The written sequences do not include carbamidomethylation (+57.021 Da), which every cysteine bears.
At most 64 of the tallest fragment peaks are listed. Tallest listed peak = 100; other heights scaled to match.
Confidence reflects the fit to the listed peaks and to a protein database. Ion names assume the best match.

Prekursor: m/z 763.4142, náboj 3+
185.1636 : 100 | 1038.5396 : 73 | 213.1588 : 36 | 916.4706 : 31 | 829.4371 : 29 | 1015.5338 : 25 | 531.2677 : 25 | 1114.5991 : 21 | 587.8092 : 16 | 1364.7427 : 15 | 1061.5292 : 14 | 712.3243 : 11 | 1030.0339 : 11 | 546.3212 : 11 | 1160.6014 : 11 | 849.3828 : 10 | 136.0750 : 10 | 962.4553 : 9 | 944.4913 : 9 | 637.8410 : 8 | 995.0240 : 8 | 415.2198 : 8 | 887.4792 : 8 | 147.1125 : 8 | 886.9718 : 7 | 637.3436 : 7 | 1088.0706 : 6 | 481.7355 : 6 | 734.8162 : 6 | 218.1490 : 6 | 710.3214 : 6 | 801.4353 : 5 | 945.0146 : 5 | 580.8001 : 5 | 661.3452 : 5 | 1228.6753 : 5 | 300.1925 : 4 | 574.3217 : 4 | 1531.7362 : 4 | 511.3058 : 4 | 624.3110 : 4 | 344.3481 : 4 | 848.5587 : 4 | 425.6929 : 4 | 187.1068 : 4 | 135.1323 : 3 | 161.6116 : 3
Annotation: 147.11: y1+ +K | 218.15: y2+ +A | 546.32: y5+ +SQL | 661.35: y6+ +D | 829.44: y8+ +PA | 415.22: y8++ | 916.47: y9+ +S | 1015.53: y10+ +V | 1114.60: y11+ +V | 1364.74: y13+ +HI | 886.97: y17++ | 944.49: y18++ +D | 995.02: y19++ +T | 1038.54: y20++ +S | 1088.07: y21++ +V | 213.16: b2+ +LV | 300.19: b3+ +S | 1061.53: b10+ | 531.27: b10++ | 587.81: b11++ +I | 637.34: b12++ +V | 1030.03: y20-NH3++ | 185.16: a2+ | 187.11: internal VS | 637.84: b12++ isotope | 887.48: y17++ isotope
Putative peptide: LVSTDTAHVHIVVSPADSQLAK 0.99
Theoretical neutral mass: 2287.2172 Da; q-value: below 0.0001; Organism: Caenorhabditis elegans; Neutral mass: 2287.221 Da

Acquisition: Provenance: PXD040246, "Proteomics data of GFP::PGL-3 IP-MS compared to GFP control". Derived from Caenorhabditis elegans. Conditions of this sample: material: embryos; treatment: heat stress (26 °C); extract: GFP-Trap immunoprecipitation. The sample was digested using trypsin. Data were collected with HCD fragmentation on Orbitrap Exploris 480.